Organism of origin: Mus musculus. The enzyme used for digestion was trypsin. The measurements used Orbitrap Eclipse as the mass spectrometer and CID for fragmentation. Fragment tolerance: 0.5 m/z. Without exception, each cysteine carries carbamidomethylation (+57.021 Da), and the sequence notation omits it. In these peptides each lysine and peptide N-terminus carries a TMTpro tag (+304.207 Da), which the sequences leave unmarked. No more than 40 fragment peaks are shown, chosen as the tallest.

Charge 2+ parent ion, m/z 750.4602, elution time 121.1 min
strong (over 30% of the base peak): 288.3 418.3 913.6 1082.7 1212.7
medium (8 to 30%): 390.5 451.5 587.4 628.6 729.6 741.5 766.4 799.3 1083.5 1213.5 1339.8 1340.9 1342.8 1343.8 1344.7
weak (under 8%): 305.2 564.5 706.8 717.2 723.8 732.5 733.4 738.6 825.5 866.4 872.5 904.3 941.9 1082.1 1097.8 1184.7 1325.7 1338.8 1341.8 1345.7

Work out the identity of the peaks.
* 288.3 = y2
* 390.5 = a1
* 418.3 = b1
* 587.4 = y5
* 628.6 = b3
* 872.5 = y8
* 913.6 = b6
* 1082.7 = y10
* 1083.5 = y10 13C
* 1097.8 = b8
* 1212.7 = b9
* 1213.5 = b9 13C
* 1325.7 = b10

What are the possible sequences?
1. LPLIGDAIDLR (0.99)

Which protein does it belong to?
Protein piccolo (Pclo, Q9QYX7), residues 2649 to 2659.

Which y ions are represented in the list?
y2, y5, y8 and y10.

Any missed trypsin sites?
No, none.